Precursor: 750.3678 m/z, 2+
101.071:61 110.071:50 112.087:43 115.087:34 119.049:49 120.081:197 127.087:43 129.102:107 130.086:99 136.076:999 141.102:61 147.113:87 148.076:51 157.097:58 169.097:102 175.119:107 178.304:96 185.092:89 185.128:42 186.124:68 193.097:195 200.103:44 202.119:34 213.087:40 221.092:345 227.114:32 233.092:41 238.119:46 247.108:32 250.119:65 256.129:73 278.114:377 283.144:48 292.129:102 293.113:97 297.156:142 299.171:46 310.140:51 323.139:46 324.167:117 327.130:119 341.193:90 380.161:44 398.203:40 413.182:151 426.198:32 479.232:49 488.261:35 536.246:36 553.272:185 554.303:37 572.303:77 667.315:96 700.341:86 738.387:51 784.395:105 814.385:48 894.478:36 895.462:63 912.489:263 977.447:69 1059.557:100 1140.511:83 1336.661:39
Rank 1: YGGYFPSRPDNVK
Probability: 0.99
PTMs: none
Monoisotopic mass: 1498.7205 Da
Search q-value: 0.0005
Fragment annotation: immonium R-17 = 112.087; immonium F = 120.081; y1-18 = 129.102; y1-17 = 130.086; immonium Y = 136.076; y1 = 147.113; PS-28 internal = 157.097; PS internal = 185.092; a2 = 193.097; PD internal = 213.087; b2 = 221.092; a3 = 250.119; b3 = 278.114; PDN internal = 327.130; PSR internal = 341.193; PDNV internal = 426.198; FPSR internal = 488.261; PSRPD internal = 553.272; y5 = 572.303; PSRPDN internal = 667.315; y8-18 = 894.478; y8-17 = 895.462; y8 = 912.489; y9 = 1059.557; b10 = 1140.511; y12 = 1336.661

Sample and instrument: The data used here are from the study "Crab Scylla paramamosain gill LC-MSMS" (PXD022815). The specimen is from Scylla paramamosain. Peptides were generated by digestion with trypsin. Instrument and fragmentation method: Orbitrap Fusion Lumos, HCD.